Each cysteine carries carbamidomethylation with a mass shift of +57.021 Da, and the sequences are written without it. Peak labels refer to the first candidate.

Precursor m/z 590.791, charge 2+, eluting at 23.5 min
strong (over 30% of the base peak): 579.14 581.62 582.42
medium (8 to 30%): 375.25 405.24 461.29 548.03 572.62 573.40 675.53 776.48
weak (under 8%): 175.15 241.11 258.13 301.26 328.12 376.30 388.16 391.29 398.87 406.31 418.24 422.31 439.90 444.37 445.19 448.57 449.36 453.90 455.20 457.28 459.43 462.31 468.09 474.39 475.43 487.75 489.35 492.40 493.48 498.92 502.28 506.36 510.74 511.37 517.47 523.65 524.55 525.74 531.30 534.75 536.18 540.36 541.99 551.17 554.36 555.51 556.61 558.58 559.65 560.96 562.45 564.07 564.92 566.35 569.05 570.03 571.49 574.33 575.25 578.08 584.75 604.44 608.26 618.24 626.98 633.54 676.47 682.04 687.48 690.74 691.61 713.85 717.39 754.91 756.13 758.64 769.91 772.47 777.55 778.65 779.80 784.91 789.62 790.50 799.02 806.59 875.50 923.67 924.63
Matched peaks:
175.15	y1 +R
375.25	y3 +SI
474.39	y4 +V
675.53	y6 +SN
776.48	y7 +T
923.67	y8 +F
258.13	b2 +CP
405.24	b3 +F
506.36	b4 +T
575.25	b5-H2O
875.50	b8-H2O
581.62	p-H2O++
376.30	y3 iso1
406.31	b3 iso1
676.47	y6 iso1
777.55	y7 iso1
924.63	y8 iso1
Ranked matches: {"CPFTSNVSIR": "secure, 99%"}
PTMs: only the fixed ones; Calculated mass: 1179.5706 Da; Matched intensity: 35%; Bonds covered: 6 of 9; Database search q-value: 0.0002; Residues the ladder does not order: C1-P2, S5-N6, S8-I9

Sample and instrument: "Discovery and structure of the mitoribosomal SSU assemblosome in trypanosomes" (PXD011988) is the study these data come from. Species sampled: Trypanosoma brucei brucei TREU927. Affinity-purified small subunit assembly intermediate of the Trypanosoma brucei mitochondrial ribosome was analysed by LC-MS/MS to inventory mitoribosomal proteins and maturation factors. The inventory supported a cryo-EM structure. No comparison groups are designed. Recorded for this sample: strain: TREU927; material: affinity-purified mitoribosomal small subunit assembly intermediate. Digestion: trypsin. The experiment used LTQ Orbitrap Elite as its mass spectrometer. The fragment scans are low resolution (about ±0.5 m/z).